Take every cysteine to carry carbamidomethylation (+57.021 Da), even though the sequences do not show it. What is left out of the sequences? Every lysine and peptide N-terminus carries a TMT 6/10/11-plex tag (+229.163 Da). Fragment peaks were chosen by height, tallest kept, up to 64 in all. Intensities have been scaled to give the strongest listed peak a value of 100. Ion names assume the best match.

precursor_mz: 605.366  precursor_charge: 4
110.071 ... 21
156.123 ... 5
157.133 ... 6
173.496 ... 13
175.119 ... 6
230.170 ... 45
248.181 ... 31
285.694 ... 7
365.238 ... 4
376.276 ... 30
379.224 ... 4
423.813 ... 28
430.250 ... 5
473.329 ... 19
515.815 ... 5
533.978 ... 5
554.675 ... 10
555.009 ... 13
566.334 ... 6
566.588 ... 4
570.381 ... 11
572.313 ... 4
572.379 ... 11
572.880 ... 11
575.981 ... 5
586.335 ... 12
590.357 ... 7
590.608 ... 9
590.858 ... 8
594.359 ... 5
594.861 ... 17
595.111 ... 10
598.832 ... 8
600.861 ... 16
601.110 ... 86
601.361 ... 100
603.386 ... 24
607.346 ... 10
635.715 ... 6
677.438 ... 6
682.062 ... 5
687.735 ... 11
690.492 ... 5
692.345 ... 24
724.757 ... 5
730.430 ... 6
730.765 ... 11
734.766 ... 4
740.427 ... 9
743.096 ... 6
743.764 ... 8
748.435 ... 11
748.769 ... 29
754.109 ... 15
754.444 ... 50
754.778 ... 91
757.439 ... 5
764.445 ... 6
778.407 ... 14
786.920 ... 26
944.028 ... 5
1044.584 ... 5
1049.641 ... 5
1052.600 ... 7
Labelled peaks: y1 376.276; y3^2 423.813; y6^2 603.386; y10^3 554.675; y13^4 515.815; b4 757.439; b4^2 379.224; b8^2 607.346; b11^2 786.920; b8-17^2 598.832; b11-17^2 778.407; precursor-18^4 600.861; precursor-17^4 601.110; tag ion 230.170; y10^3 M+1 555.009; precursor-17^4 M+1 601.361
Best hit: ERLEAQTRPFDLKK
Confidence: 90%
Modifications: only the fixed ones; Theoretical neutral mass: 2417.4363 Da; Share of listed intensity explained: 43%; Order not fixed by the main ion series: R2-E4, A5-R8, P9-D11, L12-K13

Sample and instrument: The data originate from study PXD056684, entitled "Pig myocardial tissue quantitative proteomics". The sample was prepared from Sus scrofa domesticus. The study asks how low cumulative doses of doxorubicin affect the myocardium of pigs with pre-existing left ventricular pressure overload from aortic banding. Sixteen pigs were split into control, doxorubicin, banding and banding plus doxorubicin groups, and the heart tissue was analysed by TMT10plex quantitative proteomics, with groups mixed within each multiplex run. The sample: strain: Large White; material: myocardial tissue. Proteolysis was carried out with trypsin. The peptide ions were fragmented by HCD; the mass spectrometer was Orbitrap Fusion.